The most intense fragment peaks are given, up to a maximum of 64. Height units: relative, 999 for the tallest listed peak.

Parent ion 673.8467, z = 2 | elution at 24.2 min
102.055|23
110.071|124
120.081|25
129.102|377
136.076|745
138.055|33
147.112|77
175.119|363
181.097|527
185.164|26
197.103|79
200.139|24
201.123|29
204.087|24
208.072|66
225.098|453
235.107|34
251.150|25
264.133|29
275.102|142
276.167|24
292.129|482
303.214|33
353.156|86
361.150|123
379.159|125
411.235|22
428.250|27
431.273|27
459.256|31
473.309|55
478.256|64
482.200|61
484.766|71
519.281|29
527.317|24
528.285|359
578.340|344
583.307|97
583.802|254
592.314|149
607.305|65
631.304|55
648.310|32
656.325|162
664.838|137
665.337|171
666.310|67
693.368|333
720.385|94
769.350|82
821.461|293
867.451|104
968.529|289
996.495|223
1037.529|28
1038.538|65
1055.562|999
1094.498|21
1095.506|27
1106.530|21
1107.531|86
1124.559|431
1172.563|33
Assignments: 120.08 imm. F; 136.08 imm. Y; 175.12 y1+; 235.11 internal-SF; 264.13 a2+; 275.10 b2-NH3+; 292.13 b2+; 303.21 y2+; 361.15 b3-H2O+; 379.16 b3+; 411.24 y6++; 431.27 y3+; 484.77 y7++; 519.28 y8-H2O++; 528.29 y8++; 578.34 y4+; 583.31 y9-H2O++; 583.80 y9-NH3++; 592.31 y9++; 664.84 parent-H2O++; 665.34 parent-NH3++; 693.37 y5+; 769.35 b6+; 821.46 y6+; 968.53 y7+; 1038.54 y8-NH3+; 1055.56 y8+; 1172.56 b9+
Top candidate: YQSFKDFQKR, high
PTMs: none; Formula: C62H91N17O17; Monoisotopic mass: 1345.6779 Da; Precursor mass error: +0.7 ppm; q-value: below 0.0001; Protein's organism: Nasonia vitripennis; Precursor neutral mass: 1345.679 Da; Order not shown by the fragments: none
Likely co-fragmented peptide: SHQEFIETTTR (2+, m/z 674.83): 225.10 b2+; 276.17 y2+; 353.16 b3+; 482.20 b4+; 607.31 y5+; 720.39 y6+; 867.45 y7+; 996.50 y8+; 1124.56 y9+

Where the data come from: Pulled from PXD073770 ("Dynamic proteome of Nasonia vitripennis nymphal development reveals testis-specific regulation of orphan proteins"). The biological source of the sample is Nasonia vitripennis. The proteins had been digested by trypsin. Tandem mass spectra were obtained on Q Exactive HF.